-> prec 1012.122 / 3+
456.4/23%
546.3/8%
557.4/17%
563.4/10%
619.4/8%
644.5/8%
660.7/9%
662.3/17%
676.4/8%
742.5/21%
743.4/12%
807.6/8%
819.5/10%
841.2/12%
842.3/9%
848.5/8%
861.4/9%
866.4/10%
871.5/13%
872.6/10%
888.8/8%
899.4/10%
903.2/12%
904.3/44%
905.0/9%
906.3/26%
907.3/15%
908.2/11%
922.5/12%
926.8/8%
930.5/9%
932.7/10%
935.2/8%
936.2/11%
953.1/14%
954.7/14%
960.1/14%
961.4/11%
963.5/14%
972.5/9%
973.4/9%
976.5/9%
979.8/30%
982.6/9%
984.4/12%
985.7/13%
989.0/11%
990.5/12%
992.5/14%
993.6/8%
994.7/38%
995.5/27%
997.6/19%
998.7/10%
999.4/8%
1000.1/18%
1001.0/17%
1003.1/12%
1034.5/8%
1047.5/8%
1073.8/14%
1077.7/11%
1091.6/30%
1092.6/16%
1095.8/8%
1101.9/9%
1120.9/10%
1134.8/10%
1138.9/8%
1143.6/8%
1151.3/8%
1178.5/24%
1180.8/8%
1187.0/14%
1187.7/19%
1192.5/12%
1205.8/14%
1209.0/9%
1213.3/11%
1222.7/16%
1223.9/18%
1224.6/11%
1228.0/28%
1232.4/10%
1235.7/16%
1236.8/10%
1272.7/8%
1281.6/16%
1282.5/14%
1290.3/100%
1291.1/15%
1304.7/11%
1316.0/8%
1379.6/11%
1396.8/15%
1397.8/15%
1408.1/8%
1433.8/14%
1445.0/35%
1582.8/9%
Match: AYNDVVDDNSSTDWMVMGYEGQTPVLK
P(correct): 99%
Chemical formula: C131H196N32O47S2 | Cleavages seen: 11 of 26
Interpreted peaks: 1290.3 = b23 2+, 1445.0 = b26 2+, 1091.6 = y10, 456.4 = y4, 742.5 = y7, 662.3 = b6, 557.4 = y5, 1281.6 = b12, 1222.7 = y11, 1092.6 = y10 isotope, 1282.5 = b12 isotope, 1187.0 = y21 2+, 871.5 = y8, 743.4 = y7 isotope, 1304.7 = y12-NH3, 563.4 = b5, 972.5 = b17 2+, 1034.5 = y9, 848.5 = b15-H2O 2+

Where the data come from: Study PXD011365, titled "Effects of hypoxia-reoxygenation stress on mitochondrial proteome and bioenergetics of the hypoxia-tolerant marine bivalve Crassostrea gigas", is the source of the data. Derived from Magallana gigas. Enzymatic digestion was performed using trypsin. The fragment scans are low resolution (about ±0.5 m/z).